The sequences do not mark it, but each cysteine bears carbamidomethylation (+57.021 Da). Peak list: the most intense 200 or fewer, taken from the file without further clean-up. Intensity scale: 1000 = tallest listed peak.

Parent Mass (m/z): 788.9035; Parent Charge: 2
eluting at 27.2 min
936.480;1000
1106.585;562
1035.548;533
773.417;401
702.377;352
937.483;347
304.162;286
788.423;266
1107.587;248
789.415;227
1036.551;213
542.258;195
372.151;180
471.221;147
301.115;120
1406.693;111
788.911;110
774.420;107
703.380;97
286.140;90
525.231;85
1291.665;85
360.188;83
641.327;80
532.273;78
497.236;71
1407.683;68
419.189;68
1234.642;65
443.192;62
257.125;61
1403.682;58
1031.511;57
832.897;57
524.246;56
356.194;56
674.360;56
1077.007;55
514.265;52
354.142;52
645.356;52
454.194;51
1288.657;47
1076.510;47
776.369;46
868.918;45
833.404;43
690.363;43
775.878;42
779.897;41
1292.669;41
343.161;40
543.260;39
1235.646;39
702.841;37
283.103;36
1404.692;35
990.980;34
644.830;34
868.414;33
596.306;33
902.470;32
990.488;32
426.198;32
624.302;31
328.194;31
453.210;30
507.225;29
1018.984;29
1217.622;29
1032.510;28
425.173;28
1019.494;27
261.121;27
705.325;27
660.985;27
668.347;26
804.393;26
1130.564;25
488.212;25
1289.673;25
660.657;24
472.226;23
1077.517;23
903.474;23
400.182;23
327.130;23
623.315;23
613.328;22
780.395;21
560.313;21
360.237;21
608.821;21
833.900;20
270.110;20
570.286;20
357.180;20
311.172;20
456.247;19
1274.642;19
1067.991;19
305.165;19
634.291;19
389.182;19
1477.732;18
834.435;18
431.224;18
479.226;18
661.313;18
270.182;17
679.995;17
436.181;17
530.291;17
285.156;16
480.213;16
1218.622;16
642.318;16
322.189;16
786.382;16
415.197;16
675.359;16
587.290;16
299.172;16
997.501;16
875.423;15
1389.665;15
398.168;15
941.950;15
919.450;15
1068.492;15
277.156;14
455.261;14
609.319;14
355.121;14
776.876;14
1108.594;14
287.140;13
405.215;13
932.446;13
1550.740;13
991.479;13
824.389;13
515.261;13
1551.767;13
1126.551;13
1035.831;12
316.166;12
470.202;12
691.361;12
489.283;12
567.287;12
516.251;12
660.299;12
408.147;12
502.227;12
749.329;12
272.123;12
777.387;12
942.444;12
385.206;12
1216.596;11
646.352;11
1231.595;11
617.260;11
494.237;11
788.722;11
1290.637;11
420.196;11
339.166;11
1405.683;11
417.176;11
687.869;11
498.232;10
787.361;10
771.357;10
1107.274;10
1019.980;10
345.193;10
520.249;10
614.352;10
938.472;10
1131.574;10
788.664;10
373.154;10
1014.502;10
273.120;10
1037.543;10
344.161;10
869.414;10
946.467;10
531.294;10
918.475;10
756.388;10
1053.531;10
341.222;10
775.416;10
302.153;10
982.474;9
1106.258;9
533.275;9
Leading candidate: VADGQAVYAGLLDER
Estimated probability: 99%
Theoretical neutral mass: 1575.7893 Da | Backbone bonds with an ion: 13 of 14 | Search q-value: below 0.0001 | Protein: Aminomethyltransferase (gcvT, Q1D7X4) | Residues: 79-93 | Protein's organism: Myxococcus xanthus | Measured neutral mass: 1575.792 Da
Identified fragments: y2+ at 304.162; y3+ at 419.189; y4+ at 532.273; y5+ at 645.356; y6+ at 702.377; y7+ at 773.417; y8+ at 936.480; y9+ at 1035.548; y10+ at 1106.585; y11+ at 1234.642; y12+ at 1291.665; y13+ at 1406.693; y14+ at 1477.732; b3+ at 286.140; b4+ at 343.161; b5+ at 471.221; b6+ at 542.258; b7+ at 641.327; b8+ at 804.393; b9+ at 875.423; b10+ at 932.446; y4-H2O+ at 514.265; y7-NH3+ at 756.388; y8-H2O+ at 918.475; y8-NH3+ at 919.450; y11-NH3+ at 1217.622; y11-H2O++ at 608.821; y12-NH3+ at 1274.642; y13-NH3+ at 1389.665; b5-H2O+ at 453.210; b5-NH3+ at 454.194; b6-H2O+ at 524.246; b6-NH3+ at 525.231; b7-H2O+ at 623.315; b7-NH3+ at 624.302; b8-H2O+ at 786.382; a7+ at 613.328; parent-H2O++ at 779.897; internal GQA at 257.125; internal QAV at 299.172; internal DGQ at 301.115; internal GQAV at 356.194; internal ADGQ at 372.151; internal AVYA at 405.215; b3+ isotope at 287.140; y2+ isotope at 305.165; b4+ isotope at 344.161; internal ADGQ isotope at 373.154; y3+ isotope at 420.196; b5+ isotope at 472.226; y4+ isotope at 533.275; b6+ isotope at 543.260; y11-H2O++ isotope at 609.319; y6+ isotope at 703.380; y7+ isotope at 774.420; y7+ 2nd isotope at 775.416; parent-H2O++ isotope at 780.395; y8+ isotope at 937.483; y9+ isotope at 1036.551; y10+ isotope at 1107.587; y10+ 2nd isotope at 1108.594; y11-NH3+ isotope at 1218.622; y11+ isotope at 1235.646; y12+ isotope at 1292.669

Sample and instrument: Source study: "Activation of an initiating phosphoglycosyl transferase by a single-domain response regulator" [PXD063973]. This sample is of Myxococcus xanthus DK 1622 origin. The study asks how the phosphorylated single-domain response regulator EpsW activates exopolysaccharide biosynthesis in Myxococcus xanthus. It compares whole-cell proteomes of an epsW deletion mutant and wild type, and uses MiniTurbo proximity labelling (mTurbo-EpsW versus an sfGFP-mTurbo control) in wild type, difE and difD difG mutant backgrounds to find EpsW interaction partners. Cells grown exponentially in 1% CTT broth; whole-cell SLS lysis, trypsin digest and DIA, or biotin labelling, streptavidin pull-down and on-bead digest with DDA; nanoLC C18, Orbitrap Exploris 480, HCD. Peptides were produced with trypsin as the protease. How were the spectra acquired? On Orbitrap Exploris 480, using HCD.